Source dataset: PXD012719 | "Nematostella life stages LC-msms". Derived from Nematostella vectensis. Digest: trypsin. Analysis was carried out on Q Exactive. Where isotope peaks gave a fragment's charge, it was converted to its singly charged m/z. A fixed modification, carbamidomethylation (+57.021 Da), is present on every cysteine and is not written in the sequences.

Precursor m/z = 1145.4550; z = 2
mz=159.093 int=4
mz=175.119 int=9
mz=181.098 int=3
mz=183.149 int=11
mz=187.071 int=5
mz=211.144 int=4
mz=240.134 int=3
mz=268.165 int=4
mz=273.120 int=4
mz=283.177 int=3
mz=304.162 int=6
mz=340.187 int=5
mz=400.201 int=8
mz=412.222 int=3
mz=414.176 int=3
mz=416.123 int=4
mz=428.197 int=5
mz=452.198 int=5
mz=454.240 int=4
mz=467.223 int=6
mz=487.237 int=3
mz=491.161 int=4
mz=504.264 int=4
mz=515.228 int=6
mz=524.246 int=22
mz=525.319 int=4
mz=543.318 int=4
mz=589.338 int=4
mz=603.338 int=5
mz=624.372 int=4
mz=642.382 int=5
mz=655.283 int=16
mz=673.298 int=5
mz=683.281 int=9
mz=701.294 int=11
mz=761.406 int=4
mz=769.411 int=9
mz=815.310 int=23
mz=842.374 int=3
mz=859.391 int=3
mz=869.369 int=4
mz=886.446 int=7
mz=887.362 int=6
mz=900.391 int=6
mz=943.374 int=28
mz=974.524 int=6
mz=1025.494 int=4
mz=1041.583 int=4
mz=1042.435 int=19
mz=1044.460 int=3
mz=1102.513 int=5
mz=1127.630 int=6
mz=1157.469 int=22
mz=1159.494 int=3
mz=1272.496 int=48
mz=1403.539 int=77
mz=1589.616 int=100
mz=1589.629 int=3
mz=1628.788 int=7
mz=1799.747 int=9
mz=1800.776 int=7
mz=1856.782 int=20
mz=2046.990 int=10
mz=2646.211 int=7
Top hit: GESCGPIWMDDVQCMGYER (99%)
Modified residues: only the fixed ones
Precursor error: -0.2 ppm
Explained intensity: 74%
Bonds covered: 15 of 18
From protein: SRCR domain-containing protein (NEMVEDRAFT_v1g152446, A7TAJ1)
Position in protein: 64-82
Protein's organism: Nematostella vectensis
Termini: one end was not made by the enzyme
Peak annotations:
  159.093 immonium W
  175.119 y1
  183.149 PI-CO internal
  187.071 b2
  211.144 PI internal
  268.165 GPI internal
  304.162 y2
  416.123 b4-H2O
  428.197 CGPI internal
  467.223 y3
  491.161 b5
  524.246 y4
  655.283 y5
  673.298 a7
  683.281 b7-H2O
  701.294 b7
  815.310 y6
  869.369 b8-H2O
  887.362 b8
  900.391 y14++
  943.374 y7
  1042.435 y8
  1157.469 y9
  1272.496 y10
  1403.539 y11
  1589.616 y12
  1799.747 y14
  1856.782 y15